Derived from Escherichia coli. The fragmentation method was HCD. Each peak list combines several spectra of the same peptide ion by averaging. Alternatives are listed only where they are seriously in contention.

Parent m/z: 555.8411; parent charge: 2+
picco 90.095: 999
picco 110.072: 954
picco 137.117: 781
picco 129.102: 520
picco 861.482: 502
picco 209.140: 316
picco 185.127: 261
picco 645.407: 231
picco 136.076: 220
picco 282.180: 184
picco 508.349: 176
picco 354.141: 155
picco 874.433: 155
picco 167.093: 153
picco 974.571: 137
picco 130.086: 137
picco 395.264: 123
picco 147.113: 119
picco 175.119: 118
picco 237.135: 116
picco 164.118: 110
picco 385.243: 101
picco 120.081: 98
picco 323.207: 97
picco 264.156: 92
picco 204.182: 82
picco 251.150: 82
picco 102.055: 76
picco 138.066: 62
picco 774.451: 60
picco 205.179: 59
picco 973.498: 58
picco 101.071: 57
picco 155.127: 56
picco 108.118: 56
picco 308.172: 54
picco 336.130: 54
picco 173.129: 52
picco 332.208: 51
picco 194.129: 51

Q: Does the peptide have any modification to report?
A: Yes, the peptide bears a heavy SILAC label on K1 and a heavy SILAC label on R9.

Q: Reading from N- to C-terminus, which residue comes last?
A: Residue: arginine (R).

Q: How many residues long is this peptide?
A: Peptide length = 9 residues.

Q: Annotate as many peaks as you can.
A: y1 +R[+10.0083] 185.13, y2 +P 282.18, y3 +L 395.26, y4 +L 508.35, y5 +H 645.41, y5++ 323.21, y6 +E 774.45, y7 +S 861.48, y8 +I 974.57, internal SEH-H2O 336.13, internal SEH 354.14, immonium E 102.06, immonium H 110.07

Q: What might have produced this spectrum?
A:
#1 K[+8.0142]ISEHLLPR[+10.0083] - 0.99

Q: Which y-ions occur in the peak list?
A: y1, y2, y3, y4, y5, y6, y7 and y8.